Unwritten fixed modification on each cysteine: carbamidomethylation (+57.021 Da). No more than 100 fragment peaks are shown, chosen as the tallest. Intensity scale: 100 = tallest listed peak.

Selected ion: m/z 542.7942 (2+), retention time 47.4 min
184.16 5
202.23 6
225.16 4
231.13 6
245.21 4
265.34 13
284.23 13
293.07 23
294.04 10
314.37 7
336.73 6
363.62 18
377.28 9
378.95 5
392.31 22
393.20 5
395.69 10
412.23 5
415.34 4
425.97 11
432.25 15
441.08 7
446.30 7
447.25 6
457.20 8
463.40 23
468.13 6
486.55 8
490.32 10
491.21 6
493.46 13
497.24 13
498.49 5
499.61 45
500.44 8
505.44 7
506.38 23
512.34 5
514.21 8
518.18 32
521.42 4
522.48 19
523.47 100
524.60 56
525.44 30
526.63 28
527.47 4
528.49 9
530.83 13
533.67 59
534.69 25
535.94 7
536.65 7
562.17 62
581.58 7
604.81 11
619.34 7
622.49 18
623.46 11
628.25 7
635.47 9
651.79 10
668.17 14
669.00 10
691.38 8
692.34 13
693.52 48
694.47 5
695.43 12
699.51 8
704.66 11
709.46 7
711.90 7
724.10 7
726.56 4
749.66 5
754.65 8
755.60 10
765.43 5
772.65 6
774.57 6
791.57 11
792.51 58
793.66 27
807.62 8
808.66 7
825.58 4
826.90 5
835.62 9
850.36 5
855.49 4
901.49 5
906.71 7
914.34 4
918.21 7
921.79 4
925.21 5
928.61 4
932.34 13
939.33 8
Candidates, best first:
1) YEVAVPLCK[Label:13C(6)] 0.99
Mods: a heavy SILAC label on K9
Elemental formula: C43[13C]6H79N11O14S
Monoisotopic mass: 1083.5730 Da
Intensity explained: 38%
Cleavages seen: 5 of 8
Precursor neutral mass: 1083.574 Da
Order not shown by the fragments: Y1-E2, P6-L7, C8-K9
Assignments: 265.34 a2, 293.07 b2, 392.31 b3, 393.20 b3 13C, 463.40 b4, 506.38 y4-NH3, 523.47 y4, 533.67 p-H2O(2+), 562.17 b5, 622.49 y5, 693.52 y6, 694.47 y6 13C, 754.65 b7-H2O, 772.65 b7, 792.51 y7, 793.66 y7 13C

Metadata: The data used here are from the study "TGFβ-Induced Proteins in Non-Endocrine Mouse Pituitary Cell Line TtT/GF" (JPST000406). The biological source of the sample is Mus musculus. The proteins underwent trypsin digestion. Instrument: LTQ Orbitrap. Expect fragment mass errors of up to 0.5 m/z.